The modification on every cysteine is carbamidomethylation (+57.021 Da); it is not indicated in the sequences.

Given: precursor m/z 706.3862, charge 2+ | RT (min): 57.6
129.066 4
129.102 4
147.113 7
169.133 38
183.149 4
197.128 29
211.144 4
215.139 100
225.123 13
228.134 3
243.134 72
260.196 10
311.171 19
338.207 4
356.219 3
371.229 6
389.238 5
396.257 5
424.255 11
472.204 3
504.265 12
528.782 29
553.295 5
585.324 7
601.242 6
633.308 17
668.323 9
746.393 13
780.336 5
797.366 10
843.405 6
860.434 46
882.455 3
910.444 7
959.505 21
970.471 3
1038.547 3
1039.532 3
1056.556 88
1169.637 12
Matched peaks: 147.113 [y(1)]; 260.196 [y(2)]; 389.238 [y(3)]; 504.265 [y(4)]; 633.308 [y(5)]; 746.393 [y(6)]; 860.434 [y(7)]; 959.505 [y(8)]; 1056.556 [y(9)]; 528.782 [y(9)++]; 1169.637 [y(10)]; 585.324 [y(10)++]; 243.134 [b(2)]; 356.219 [b(3)]; 129.102 [y(1)-H2O]; 371.229 [y(3)-H2O]; 843.405 [y(7)-NH3]; 1038.547 [y(9)-H2O]; 1039.532 [y(9)-NH3]; 225.123 [b(2)-H2O]; 338.207 [b(3)-H2O]; 215.139 [a(2)]; 169.133 [internal-PV-CO]; 183.149 [internal-LP-CO]; 197.128 [internal-PV]; 211.144 [internal-LP]; 228.134 [internal-NI]; 311.171 [internal-PVN]; 424.255 [internal-LPVN]; 472.204 [internal-NIED]; 553.295 [internal-PVNIE]; 668.323 [internal-PVNIED]
Top candidate: EILPVNIEDELK (prob. 99%)
Error: -2.0 ppm | Matched intensity: 93% | Bonds covered: 10 of 11 | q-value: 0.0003

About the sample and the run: Cleavage enzyme: trypsin. Setup: Q Exactive Plus, HCD.